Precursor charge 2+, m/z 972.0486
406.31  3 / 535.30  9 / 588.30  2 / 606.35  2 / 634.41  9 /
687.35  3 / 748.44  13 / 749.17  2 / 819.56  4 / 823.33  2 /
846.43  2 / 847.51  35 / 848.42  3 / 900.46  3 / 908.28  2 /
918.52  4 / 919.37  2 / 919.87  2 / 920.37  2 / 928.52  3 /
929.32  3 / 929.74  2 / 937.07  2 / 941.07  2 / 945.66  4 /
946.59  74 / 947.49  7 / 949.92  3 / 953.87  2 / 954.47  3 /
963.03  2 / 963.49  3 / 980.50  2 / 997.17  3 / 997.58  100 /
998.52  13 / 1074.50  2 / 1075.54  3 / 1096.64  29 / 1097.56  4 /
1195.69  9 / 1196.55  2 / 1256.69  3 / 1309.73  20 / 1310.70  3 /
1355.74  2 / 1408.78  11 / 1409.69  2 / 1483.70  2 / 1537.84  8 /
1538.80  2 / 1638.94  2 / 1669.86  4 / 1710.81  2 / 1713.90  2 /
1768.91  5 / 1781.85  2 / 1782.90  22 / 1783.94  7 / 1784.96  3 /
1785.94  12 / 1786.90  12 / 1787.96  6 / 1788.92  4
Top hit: (tmtpro)-TEVNVVPGGVVQGEVR - almost certain
Mods: a TMTpro tag on the N-terminus | Theoretical neutral mass: 1942.0808 Da | Share of listed intensity explained: 77% | Cleavages seen: 11 of 15 | Taxon: Streptomyces formicae | Precursor neutral mass: 1942.083 Da | Peptide ends: one end was not made by the enzyme | Residues whose order the peaks leave open: G8-V10, Q12-E14
Matched peaks: b1 = 406.31 | b2 = 535.30 | y5 = 588.30 | a3 = 606.35 | b3 = 634.41 | y6 = 687.35 | b4 = 748.44 | a5 = 819.56 | b5 = 847.51 | b5 M+1 = 848.42 | y9 = 900.46 | a6 = 918.52 | b6-H2O = 928.52 | b6 = 946.59 | b6 M+1 = 947.49 | p-H2O++ = 963.03 | y10-NH3 = 980.50 | y10 = 997.58 | y10 M+1 = 998.52 | y11 = 1096.64 | y11 M+1 = 1097.56 | y12 = 1195.69 | y12 M+1 = 1196.55 | b10 = 1256.69 | y13 = 1309.73 | y13 M+1 = 1310.70 | b11 = 1355.74 | y14 = 1408.78 | y14 M+1 = 1409.69 | y15 = 1537.84 | y15 M+1 = 1538.80 | b14 = 1669.86 | b15 = 1768.91

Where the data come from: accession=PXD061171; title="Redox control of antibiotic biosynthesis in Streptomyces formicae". This sample is of Streptomyces formicae origin. Experimental condition: material: whole-cell biomass; medium: SFM agar; time: 5 days growth. The protease used was trypsin. Fragmentation by CID; spectra measured on Orbitrap Eclipse. The fragment scans are low resolution (about ±0.5 m/z).